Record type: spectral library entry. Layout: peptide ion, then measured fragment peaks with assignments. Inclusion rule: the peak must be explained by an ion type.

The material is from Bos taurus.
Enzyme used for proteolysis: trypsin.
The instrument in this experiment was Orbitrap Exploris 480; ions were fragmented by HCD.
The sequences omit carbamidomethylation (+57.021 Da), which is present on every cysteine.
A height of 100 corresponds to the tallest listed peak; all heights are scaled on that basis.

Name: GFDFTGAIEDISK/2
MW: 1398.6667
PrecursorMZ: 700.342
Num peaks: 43
120.081 78 imm F
129.102 8 y1-18
130.086 4 y1-17
131.082 3 internal-TG-28
147.113 9 y1
157.133 3 internal-AI-28
159.076 4 internal-TG
177.102 100 a2
185.128 4 internal-AI
205.097 46 b2
216.134 5 y2-18
221.128 6 internal-FT-28
230.113 6 internal-TGA
234.145 23 y2
235.108 26 internal-FD-28
242.150 5 internal-GAI
243.134 3 internal-IE
245.077 3 internal-ED
249.123 6 internal-FT
263.103 19 internal-FD
288.134 3 internal-FTG-18
306.144 3 internal-FTG
320.124 62 b3
343.197 5 internal-TGAI
346.140 5 internal-DFT-18
347.229 13 y3
358.161 10 internal-IED
364.149 4 internal-DFT
421.170 5 internal-DFTG
429.198 5 internal-AIED
462.255 18 y4
531.778 3 y10-18^2
568.240 3 b5
591.299 25 y5
678.288 3 b7-18
704.383 22 y6
775.420 13 y7
832.441 65 y8
915.478 4 y9-18
933.489 52 y9
1080.558 17 y10
1177.572 3 y11-18
1195.584 18 y11
Posterior probability: 0.99